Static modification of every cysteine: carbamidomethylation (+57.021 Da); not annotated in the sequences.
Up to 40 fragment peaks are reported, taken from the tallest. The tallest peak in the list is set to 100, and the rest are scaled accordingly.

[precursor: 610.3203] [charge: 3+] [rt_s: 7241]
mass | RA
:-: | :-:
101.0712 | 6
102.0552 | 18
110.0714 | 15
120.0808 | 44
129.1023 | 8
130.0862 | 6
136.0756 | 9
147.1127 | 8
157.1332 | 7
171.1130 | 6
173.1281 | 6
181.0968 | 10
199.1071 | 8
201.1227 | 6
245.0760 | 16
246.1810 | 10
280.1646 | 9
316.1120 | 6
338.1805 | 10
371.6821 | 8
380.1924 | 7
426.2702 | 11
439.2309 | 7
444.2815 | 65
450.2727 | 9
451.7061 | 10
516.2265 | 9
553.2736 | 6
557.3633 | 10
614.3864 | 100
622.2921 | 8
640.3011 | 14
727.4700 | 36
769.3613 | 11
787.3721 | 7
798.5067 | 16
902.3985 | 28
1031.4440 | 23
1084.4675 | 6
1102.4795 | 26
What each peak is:
102.06	immonium E
110.07	immonium H
120.08	immonium F
129.10	y1-H2O
130.09	y1-NH3
147.11	y1
171.11	int. LG
173.13	a2
181.10	int. PT-H2O
199.11	int. PT
201.12	b2
245.08	int. DE
246.18	y2
316.11	int. DEA
338.18	b3
426.27	y4-H2O
439.23	b4
444.28	y4
451.71	b8++
516.23	b9++
553.27	b5
557.36	y5
614.39	y6
622.29	b6-H2O
640.30	b6
727.47	y7
769.36	b7-H2O
787.37	b7
798.51	y8
902.40	b8
1031.44	b9
1084.47	b10-H2O
1102.48	b10
First choice: SLHTNSFDEALGLPTVK [99%]
PTMs: none
Monoisotopic mass: 1827.9367 Da
Precursor mass error: +1.3 ppm
Intensity explained: 91%
Protein: Methylmalonyl-CoA mutase, mitochondrial (MMUT, P22033)
Species: Homo sapiens
Observed mass: 1827.939 Da

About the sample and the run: The specimen is from Homo sapiens. Conditions of this sample: method: Q Exactive, LC-MS/MS. Fragmentation was carried out by HCD.